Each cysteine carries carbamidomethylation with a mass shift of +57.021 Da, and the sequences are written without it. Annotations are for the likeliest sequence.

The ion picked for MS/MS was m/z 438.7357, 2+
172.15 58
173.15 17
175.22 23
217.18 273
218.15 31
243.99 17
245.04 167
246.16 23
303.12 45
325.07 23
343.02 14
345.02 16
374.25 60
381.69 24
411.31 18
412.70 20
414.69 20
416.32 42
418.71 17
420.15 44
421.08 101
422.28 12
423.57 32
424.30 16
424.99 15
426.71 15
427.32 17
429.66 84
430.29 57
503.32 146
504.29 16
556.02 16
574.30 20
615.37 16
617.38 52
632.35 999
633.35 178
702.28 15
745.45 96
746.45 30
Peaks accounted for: 175.22 -> y1 | 303.12 -> y2 | 416.32 -> y3 | 503.32 -> y4 | 632.35 -> y5 | 745.45 -> y6 | 245.04 -> b2 | 374.25 -> b3 | 574.30 -> b5 | 217.18 -> a2 | 429.66 -> p-18^2 | 504.29 -> y4+i | 633.35 -> y5+i | 746.45 -> y6+i
Plausible peptides:
1. MIESLQR: 99%
Modified residues: none; Molecular formula: C36H65N11O12S; Calculated mass: 875.4535 Da; Residues whose order the peaks leave open: none

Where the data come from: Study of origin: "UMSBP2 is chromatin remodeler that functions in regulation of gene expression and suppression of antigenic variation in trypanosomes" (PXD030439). The sample was sourced from Trypanosoma brucei. Conditions of this sample: material: cell lysate; treatment: affinity pull-down with TbUMSBP2 bait; extract: high-salt eluate, SDS-PAGE gel band, tryptic digest. Proteolysis: trypsin. The fragmentation method was CID, and the measurements were made on LTQ Orbitrap. MS2 resolution: low (0.5 m/z tolerance).